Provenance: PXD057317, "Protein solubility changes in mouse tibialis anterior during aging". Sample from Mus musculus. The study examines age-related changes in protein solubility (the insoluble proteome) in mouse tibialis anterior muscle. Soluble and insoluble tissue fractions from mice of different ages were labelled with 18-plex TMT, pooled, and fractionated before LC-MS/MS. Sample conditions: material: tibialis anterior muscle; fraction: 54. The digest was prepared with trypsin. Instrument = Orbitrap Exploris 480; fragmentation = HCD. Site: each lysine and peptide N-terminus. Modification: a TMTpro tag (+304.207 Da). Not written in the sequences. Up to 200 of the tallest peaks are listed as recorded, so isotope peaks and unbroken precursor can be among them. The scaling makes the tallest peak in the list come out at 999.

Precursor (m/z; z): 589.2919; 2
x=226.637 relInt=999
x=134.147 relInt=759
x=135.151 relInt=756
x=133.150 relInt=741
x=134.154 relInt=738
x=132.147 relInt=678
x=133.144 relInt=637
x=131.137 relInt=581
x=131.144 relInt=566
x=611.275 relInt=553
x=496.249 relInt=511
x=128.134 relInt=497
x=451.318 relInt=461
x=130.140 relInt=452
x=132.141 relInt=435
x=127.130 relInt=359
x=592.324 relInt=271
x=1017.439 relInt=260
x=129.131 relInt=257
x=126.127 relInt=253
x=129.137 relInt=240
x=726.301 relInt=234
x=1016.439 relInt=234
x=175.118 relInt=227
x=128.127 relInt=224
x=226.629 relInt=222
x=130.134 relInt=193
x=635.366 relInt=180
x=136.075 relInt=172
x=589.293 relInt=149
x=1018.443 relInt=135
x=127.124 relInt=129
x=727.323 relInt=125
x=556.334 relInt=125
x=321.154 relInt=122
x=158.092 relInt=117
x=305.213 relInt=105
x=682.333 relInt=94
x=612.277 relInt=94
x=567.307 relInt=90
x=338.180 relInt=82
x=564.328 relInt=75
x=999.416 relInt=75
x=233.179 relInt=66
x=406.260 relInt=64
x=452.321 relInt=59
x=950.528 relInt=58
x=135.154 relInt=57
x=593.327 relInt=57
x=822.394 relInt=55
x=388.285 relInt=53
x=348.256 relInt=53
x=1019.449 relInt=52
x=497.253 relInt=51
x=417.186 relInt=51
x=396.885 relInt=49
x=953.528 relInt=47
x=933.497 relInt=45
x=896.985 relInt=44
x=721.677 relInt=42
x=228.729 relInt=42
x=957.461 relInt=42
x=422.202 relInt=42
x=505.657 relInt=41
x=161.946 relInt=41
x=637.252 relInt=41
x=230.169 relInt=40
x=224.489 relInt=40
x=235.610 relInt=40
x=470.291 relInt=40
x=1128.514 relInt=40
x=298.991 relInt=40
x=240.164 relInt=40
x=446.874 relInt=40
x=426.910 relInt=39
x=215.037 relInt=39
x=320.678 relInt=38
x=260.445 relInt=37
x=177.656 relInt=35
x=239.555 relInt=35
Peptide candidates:
1. FDDGTYR	confident, 99%
Modified residues: only the fixed ones; Formula: C46[13C]7H77N11[15N]2O17; Precursor error: -3.7 ppm; Matched intensity: 71%; Cleavages seen: 5 of 6; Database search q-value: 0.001; Organism: Mus musculus
Peak annotations: 126.127 (tag reporter), 127.124 (tag reporter), 127.130 (tag reporter), 128.127 (tag reporter), 128.134 (tag reporter), 129.131 (tag reporter), 129.137 (tag reporter), 130.134 (tag reporter), 130.140 (tag reporter), 131.137 (tag reporter), 131.144 (tag reporter), 132.141 (tag reporter), 132.147 (tag reporter), 133.144 (tag reporter), 133.150 (tag reporter), 134.147 (tag reporter), 134.154 (tag reporter), 135.151 (tag reporter), 135.154 (tag reporter), 136.075 (immonium Y), 158.092 (y1-NH3), 175.118 (y1), 305.213 (whole tag), 321.154 (y2-NH3), 338.180 (y2), 422.202 (y3-NH3), 496.249 (y4), 497.253 (y4 isotope), 567.307 (b2), 589.293 (precursor++), 611.275 (y5), 612.277 (y5 isotope), 682.333 (b3), 726.301 (y6), 822.394 (b5-H2O)